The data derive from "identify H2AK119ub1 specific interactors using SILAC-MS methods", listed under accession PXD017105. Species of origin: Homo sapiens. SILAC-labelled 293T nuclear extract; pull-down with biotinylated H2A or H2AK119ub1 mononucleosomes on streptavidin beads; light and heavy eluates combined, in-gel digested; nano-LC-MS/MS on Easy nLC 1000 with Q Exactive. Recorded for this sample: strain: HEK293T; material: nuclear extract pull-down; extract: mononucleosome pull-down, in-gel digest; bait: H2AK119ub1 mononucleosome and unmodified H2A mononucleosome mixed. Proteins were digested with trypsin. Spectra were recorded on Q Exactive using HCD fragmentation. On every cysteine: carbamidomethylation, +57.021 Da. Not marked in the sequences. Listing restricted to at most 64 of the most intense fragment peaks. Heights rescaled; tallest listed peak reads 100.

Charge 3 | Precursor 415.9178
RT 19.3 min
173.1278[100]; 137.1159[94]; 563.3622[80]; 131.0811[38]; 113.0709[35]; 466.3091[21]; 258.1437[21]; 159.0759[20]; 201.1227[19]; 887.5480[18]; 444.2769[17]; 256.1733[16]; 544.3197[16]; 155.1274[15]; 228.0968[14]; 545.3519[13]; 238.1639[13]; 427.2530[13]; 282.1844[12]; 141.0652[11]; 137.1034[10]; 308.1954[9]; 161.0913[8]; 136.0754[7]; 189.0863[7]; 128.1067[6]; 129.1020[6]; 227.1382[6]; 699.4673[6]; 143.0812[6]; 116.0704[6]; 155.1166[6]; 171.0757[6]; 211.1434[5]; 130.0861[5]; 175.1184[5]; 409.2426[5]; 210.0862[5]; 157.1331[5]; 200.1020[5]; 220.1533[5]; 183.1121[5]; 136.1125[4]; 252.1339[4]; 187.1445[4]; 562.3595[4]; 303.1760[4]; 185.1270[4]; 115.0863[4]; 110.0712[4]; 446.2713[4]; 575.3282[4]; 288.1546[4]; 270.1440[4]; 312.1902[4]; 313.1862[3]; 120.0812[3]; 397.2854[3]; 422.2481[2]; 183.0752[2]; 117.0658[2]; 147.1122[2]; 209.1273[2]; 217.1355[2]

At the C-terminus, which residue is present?
Lysine (K).

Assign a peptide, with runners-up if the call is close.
{"GTSISTK[+8.0142]PPLTK[+8.0142]": "high"}

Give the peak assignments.
a2 at 131.0811, y1-H2O at 137.1159, b2-H2O at 141.0652, y1 at 155.1274, b2 at 159.0759, b3-H2O at 228.0968, y2-H2O at 238.1639, y2 at 256.1733, internal SIS-H2O at 270.1440, y5++ at 282.1844, internal SIS at 288.1546, internal PPL at 308.1954, internal PLT at 312.1902, internal PPLT at 409.2426, internal STK[+8.0142]P at 422.2481, y8++ at 444.2769, y4 at 466.3091, y5-H2O at 545.3519, y5 at 563.3622, y6 at 699.4673, y8 at 887.5480

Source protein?
Replication factor C subunit 4 (RFC4, P35249), residues 7 to 18.

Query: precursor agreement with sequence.
A theoretical m/z of 415.9176 puts the error at +0.4 ppm.

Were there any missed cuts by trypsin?
Missed cleavages: none.